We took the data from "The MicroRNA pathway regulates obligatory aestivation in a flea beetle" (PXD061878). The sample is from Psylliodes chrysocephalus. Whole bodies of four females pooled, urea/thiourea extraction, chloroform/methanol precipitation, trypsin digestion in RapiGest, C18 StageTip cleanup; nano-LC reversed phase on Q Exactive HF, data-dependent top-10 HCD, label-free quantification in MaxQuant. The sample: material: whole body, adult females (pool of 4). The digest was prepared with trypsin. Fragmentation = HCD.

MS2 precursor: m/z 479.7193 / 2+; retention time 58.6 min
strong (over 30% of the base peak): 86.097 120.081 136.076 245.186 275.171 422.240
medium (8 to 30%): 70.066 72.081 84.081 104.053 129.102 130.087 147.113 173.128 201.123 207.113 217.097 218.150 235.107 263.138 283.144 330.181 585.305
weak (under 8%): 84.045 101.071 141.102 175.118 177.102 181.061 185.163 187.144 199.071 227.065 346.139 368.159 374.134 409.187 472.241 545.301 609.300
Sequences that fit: {"[Gln->pyro-Glu]-QDFYFGAK": "99%"}
Formula: C47H59N9O13
Calculated monoisotopic mass: 957.4232 Da
Bond coverage: 6 of 7
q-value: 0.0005
Protein: Proline dehydrogenase (PSYICH_LOCUS14308, A0A9P0D8L2)
Protein positions: 446-453
Organism: Psylliodes chrysocephalus
Precursor neutral mass: 957.424 Da
Order taken from the database: Q1-D2
Interpreted peaks:
84.05: a(1)
84.08: K-NH3 immonium
101.07: Q immonium
120.08: F immonium
129.10: y(1)-H2O
130.09: y(1)-NH3
136.08: Y immonium
147.11: y(1)
199.07: a(2)
201.12: y(2)-NH3
218.15: y(2)
227.07: b(2)
275.17: y(3)
346.14: a(3)
368.16: internal YFG
374.13: b(3)
422.24: y(4)
585.31: y(5)